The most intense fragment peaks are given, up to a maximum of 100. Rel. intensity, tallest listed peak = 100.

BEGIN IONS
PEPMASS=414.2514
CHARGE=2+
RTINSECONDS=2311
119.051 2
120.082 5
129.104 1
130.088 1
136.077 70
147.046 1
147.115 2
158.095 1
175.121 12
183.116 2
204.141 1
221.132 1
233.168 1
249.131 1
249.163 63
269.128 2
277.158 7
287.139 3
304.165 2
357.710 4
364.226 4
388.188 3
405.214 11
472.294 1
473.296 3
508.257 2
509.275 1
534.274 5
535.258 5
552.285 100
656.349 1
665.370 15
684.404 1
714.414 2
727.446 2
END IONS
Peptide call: LPEIVEK
Estimated confidence: fairly confident, 85%
Other contenders: none found
Chemical formula: C38H66N8O12
Matched intensity: 3%
Backbone bonds with an ion: 2 of 6
Peaks accounted for:
y6++	357.710
y1	147.115
y6	714.414
y1-NH3	130.088

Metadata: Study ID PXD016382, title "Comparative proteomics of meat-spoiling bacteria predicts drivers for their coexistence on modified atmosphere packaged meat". Conditions of this sample: material: bacterial cells; medium: meat simulation medium; time: exponential growth phase. The protease here was trypsin. Spectra from Q Exactive HF-X, fragmentation method HCD.